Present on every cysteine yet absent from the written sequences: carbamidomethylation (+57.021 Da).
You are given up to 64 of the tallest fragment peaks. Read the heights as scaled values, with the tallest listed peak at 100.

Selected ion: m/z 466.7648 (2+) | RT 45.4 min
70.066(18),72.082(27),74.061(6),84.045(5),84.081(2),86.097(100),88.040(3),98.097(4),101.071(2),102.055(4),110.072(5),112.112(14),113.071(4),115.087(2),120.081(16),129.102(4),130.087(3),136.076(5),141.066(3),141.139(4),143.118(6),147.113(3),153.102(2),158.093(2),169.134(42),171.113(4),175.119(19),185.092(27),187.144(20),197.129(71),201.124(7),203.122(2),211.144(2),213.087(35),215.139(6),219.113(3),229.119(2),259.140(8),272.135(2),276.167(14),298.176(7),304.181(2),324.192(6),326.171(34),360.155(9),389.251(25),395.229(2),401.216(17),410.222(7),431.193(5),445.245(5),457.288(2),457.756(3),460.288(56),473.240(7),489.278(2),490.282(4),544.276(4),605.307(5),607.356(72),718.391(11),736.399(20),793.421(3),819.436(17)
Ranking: {"ITLDMALR": "low", "TIIDIMAR": "very low"}
Ions assigned for the leading candidate: {"175.119": "y1 +R", "490.282": "y4 +MAL", "605.307": "y5 +D", "718.391": "y6 +L", "819.436": "y7 +T", "410.222": "y7++", "215.139": "b2 +IT", "158.093": "y1-NH3", "401.216": "y7-H2O++", "197.129": "b2-H2O", "187.144": "a2", "457.756": "precursor-H2O++", "431.193": "internal-LDMA", "74.061": "Imm-T", "86.097": "Imm-L/I", "88.040": "Imm-D"}

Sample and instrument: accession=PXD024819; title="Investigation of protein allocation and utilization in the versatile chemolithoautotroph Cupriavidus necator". Source organism: Cupriavidus necator H16. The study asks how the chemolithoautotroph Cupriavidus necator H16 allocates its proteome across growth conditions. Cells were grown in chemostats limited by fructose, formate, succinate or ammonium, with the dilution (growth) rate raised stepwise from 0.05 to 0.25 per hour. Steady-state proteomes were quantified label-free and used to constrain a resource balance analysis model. Sample details: strain: H16 (DSM 428); genome: GCA_000009285.2; material: whole cells; setting: chemostat steady state; medium: minimal medium, ammonium limitation (fructose carbon source); dilution rate: 0.25 per hour. Proteolysis was carried out with trypsin. The spectra come from Q Exactive HF, and fragmentation was by HCD.